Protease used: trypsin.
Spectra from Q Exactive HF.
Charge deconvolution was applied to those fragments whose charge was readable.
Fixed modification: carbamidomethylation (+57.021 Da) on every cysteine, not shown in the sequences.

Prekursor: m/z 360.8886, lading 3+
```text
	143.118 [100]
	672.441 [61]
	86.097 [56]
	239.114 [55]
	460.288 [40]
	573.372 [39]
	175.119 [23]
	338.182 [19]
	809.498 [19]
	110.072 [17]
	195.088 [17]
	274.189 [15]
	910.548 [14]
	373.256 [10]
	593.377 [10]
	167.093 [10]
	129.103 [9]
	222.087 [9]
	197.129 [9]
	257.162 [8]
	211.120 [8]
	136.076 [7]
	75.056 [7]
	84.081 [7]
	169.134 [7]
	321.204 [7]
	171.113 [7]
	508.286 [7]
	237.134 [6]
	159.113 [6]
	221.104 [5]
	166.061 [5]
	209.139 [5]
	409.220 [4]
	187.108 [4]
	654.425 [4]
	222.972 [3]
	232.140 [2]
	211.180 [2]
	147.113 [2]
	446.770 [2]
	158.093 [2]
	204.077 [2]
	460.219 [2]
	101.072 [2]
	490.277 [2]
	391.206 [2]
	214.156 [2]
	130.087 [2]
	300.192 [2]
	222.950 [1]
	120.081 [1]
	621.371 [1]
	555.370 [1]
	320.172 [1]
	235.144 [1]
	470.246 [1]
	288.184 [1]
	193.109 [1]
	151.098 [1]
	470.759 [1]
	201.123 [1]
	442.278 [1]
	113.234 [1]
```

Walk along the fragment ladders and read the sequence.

Converting the precursor at m/z 360.8886 (3+) to neutral mass gives 1079.644 Da.

y series | from C-terminus | start H2O + H+ (19.018):
y1 175.119: +156.101 = R
y2 274.189: +99.070 = V
y3 373.256: +99.067 = V
y4 460.288: +87.032 = S
y5 573.372: +113.084 = L/I
y6 672.441: +99.069 = V
y7 809.498: +137.057 = H
y8 910.548: +101.050 = T
Delta (MH+ - last y): 170.10 = possibly A + V, or G + L/I (order not shown)

Stepping through the b ions from the N-terminus, beginning from a proton (1.007):
b2 171.113: +170.106 = possibly A + V, or G + L/I (order not shown)
b4 409.220: +238.107 = possibly H + T (order not shown)
b5 508.286: +99.066 = V
b6 621.371: +113.085 = L/I

That gives [170.106]THVLSVVR; these steps do not settle the rest. L stands for leucine or isoleucine, which have the same mass.

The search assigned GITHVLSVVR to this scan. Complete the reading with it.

170.106 Da is GI, whose residues add up to 170.106.
Its calculated mass is 1079.645 Da, and the precursor gives 1079.644.

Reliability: almost certain, 99%
Fragment ions: 86.097 is Imm-L/I, 110.072 is Imm-H, 143.118 is a2, 158.093 is y1-17, 159.113 is internal SV-28, 171.113 is b2, 175.119 is y1, 187.108 is internal SV, 201.123 is internal LS, 209.139 is internal HV-28, 211.120 is internal TH-28, 221.104 is internal TH-18, 237.134 is internal HV, 239.114 is internal TH, 257.162 is y2-17, 274.189 is y2, 300.192 is internal VLS, 320.172 is internal THV-18, 338.182 is internal THV, 373.256 is y3, 391.206 is b4-18, 409.220 is b4, 442.278 is y4-18, 446.770 is y8-18^2+, 460.288 is y4, 490.277 is b5-18, 508.286 is b5, 573.372 is y5, 593.377 is a6, 621.371 is b6, 654.425 is y6-18, 672.441 is y6, 809.498 is y7, 910.548 is y8